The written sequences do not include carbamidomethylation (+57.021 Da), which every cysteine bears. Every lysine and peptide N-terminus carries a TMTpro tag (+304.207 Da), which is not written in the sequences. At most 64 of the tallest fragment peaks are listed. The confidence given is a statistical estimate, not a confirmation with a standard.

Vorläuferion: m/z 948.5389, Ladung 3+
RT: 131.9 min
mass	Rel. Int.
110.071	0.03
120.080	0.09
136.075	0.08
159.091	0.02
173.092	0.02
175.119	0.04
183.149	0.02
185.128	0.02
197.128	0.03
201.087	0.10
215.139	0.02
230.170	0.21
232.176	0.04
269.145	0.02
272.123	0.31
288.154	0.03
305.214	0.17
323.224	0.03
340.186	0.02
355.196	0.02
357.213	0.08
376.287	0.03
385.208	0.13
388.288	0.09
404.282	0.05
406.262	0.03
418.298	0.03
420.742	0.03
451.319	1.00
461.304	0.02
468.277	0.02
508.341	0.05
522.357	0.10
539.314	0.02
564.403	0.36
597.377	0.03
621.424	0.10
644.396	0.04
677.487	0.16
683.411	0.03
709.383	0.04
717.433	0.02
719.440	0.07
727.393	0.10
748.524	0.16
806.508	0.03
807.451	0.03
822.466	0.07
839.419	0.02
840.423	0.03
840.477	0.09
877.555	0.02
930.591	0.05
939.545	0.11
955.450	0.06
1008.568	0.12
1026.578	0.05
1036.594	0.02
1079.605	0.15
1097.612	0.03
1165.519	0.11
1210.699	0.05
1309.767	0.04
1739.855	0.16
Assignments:
y1: 451.32
y2: 522.36
y3: 621.42
y7: 1036.59
b1: 468.28
b2: 539.31
b4: 727.39
b5: 840.48
b6: 939.55
b7: 1026.58
b8: 1097.61
b9: 1210.70
b10: 1309.77
b4-H2O: 709.38
b5-H2O: 822.47
b7-H2O: 1008.57
b8-H2O: 1079.61
internal-AE-CO: 173.09
internal-AL: 185.13
internal-TI-H2O: 197.13
internal-AE: 201.09
internal-TI: 215.14
internal-AAE: 272.12
imm. Y: 136.08
cleaved tag: 305.21
Top hit: YASTIVSALVAAENLSDNVVAK (99%)
Calculated mass: 2842.5937 Da | Precursor error: +0.4 ppm | Bonds covered: 13 of 21 | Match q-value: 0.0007 | Source protein: HEAT repeat-containing protein 1 (Heatr1, G3X9B1) | Species: Mus musculus | Peptide ends: one end was not made by the enzyme | Order taken from the database: S3-T4, A11-L15, S16-V19

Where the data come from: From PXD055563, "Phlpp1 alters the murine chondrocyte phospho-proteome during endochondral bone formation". Sample species: Mus musculus. Conditions of this sample: material: chondrocytes; extract: total protein (unenriched); fraction: 03. The protein sample was treated with trypsin for digestion. Instrument for these spectra: Orbitrap Fusion Lumos.